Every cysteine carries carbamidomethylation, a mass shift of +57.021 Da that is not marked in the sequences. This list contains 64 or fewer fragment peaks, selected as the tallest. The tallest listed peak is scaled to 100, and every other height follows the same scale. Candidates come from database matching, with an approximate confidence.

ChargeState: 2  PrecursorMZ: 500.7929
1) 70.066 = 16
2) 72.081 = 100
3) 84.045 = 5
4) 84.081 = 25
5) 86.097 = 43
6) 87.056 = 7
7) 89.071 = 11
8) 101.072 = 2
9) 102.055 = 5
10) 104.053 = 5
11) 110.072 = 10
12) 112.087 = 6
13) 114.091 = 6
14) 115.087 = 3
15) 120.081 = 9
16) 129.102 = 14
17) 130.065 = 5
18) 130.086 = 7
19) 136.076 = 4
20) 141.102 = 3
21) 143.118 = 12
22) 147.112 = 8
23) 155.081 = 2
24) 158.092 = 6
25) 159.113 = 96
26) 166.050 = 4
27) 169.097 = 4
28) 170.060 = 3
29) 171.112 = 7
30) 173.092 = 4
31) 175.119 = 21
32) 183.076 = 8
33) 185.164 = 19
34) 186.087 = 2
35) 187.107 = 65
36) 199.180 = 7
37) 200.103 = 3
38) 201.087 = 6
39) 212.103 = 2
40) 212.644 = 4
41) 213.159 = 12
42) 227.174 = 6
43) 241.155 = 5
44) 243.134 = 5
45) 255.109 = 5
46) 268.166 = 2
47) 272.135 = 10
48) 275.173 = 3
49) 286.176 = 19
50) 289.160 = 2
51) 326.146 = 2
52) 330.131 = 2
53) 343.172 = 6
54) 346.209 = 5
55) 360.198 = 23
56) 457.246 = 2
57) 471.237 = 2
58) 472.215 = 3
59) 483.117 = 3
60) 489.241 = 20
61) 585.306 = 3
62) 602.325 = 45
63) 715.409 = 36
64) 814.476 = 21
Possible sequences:
* SVVLLEANR: very strong, 99%
Intensity explained: 76% | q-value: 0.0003
Explained peaks:
* 72.081 = imm. V
* 84.045 = imm. E-H2O
* 86.097 = imm. L/I
* 87.056 = imm. N
* 102.055 = imm. E
* 112.087 = imm. R-NH3
* 158.092 = y1-NH3
* 159.113 = a2
* 169.097 = b2-H2O
* 173.092 = internal EA-CO
* 175.119 = y1
* 183.076 = internal EA-H2O
* 185.164 = internal VL-CO
* 186.087 = internal AN
* 187.107 = b2
* 199.180 = internal LL-CO
* 201.087 = internal EA
* 213.159 = internal VL
* 227.174 = internal LL
* 243.134 = internal LE
* 268.166 = b3-H2O
* 272.135 = y2-NH3
* 286.176 = b3
* 289.160 = y2
* 343.172 = y3-NH3
* 360.198 = y3
* 472.215 = y4-NH3
* 489.241 = y4
* 602.325 = y5
* 715.409 = y6
* 814.476 = y7

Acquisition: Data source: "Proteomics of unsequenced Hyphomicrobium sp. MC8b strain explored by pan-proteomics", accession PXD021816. The sample under study is from Hyphomicrobium sp. MC8b. The sample: strain: MC8b; material: cells; medium: mineral minimal medium; time: exponential phase; genome: PRJEB40967. Digestion was done with trypsin. Recorded on Q Exactive HF.